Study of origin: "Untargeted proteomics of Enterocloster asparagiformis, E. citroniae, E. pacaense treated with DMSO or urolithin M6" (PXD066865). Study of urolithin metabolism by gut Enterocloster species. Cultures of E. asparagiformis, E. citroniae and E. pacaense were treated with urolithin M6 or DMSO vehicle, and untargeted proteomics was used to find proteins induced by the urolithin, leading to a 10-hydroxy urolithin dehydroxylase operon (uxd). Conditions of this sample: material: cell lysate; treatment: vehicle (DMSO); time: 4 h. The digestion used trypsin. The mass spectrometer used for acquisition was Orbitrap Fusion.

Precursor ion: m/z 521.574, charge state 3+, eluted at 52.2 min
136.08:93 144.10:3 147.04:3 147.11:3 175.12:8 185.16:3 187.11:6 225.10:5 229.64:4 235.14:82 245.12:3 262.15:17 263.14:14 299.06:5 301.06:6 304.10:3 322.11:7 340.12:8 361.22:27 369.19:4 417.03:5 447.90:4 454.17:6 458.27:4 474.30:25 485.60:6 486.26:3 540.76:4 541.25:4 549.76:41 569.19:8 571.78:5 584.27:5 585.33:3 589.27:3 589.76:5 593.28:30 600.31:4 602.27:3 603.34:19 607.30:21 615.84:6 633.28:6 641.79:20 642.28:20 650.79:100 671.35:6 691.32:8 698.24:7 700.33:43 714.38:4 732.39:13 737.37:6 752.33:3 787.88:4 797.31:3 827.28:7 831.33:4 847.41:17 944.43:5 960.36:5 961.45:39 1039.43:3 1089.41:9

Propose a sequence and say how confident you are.
YVDSHNDEELVSR (99%)

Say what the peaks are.
y1 at 175.12 | y2 at 262.15 | y3 at 361.22 | y4 at 474.30 | y5 at 603.34 | y6 at 732.39 | y7 at 847.41 | y8 at 961.45 | y9 2+ at 549.76 | y10 2+ at 593.28 | y11 2+ at 650.79 | y12 2+ at 700.33 | b2 at 263.14 | b7 at 831.33 | b8 at 960.36 | b9 at 1089.41 | y2-NH3 at 245.12 | y5-H2O at 585.33 | y6-H2O at 714.38 | y8-NH3 at 944.43 | y9-H2O 2+ at 540.76 | y9-NH3 2+ at 541.25 | y10-H2O 2+ at 584.27 | y11-H2O 2+ at 641.79 | y12-H2O 2+ at 691.32 | b11-H2O 2+ at 642.28 | a2 at 235.14 | int. VS at 187.11 | int. SH at 225.10 | int. DSH-H2O at 322.11 | int. DSH at 340.12 | int. DSHN at 454.17 | imm. Y at 136.08

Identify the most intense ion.
m/z: 650.79 | Ion: y11 2+ | Description: the last 11 residues (DSHNDEELVSR), charge 2+

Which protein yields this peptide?
leucine--tRNA ligase (CLOSTASPAR_03312, C0D223, [Clostridium] asparagiforme), residues 271 to 283.